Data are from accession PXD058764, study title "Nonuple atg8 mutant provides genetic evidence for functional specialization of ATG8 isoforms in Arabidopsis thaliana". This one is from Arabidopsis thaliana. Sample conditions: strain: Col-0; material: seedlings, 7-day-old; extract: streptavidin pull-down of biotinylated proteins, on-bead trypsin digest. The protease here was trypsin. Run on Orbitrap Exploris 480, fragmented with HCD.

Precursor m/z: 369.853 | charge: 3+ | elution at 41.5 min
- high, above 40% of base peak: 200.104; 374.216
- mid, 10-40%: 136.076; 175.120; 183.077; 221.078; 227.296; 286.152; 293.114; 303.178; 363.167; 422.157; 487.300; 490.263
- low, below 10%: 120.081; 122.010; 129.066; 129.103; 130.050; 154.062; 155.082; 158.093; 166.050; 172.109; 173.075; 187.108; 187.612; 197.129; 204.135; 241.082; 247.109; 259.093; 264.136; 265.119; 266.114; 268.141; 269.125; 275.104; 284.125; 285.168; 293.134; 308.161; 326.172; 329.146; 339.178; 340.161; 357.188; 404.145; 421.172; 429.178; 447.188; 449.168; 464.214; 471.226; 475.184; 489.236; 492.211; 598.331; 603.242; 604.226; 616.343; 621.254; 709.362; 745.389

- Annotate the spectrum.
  [(175.120, "y(1)+"), (303.178, "y(2)+"), (374.216, "y(3)+"), (187.612, "y(3)++"), (487.300, "y(4)+"), (616.343, "y(5)+"), (745.389, "y(6)+"), (200.104, "b(2)+"), (363.167, "b(3)+"), (492.211, "b(4)+"), (621.254, "b(5)+"), (158.093, "y(1)-NH3+"), (285.168, "y(2)-H2O+"), (286.152, "y(2)-NH3+"), (357.188, "y(3)-NH3+"), (598.331, "y(5)-H2O+"), (183.077, "b(2)-NH3+"), (475.184, "b(4)-NH3+"), (603.242, "b(5)-H2O+"), (604.226, "b(5)-NH3+"), (172.109, "a(2)+"), (464.214, "a(4)+"), (241.082, "int. EE-H2O"), (259.093, "int. EE"), (265.119, "int. YE-CO"), (275.104, "int. YE-H2O"), (293.114, "int. YE"), (404.145, "int. YEE-H2O"), (421.172, "int. QYE"), (422.157, "int. YEE"), (136.076, "imm. Y")]

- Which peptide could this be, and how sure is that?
    AQYEEIAQR (high, 99%)

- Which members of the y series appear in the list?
  y1, y2, y3, y4, y5 and y6.

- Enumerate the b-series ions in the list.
  b2, b3, b4 and b5.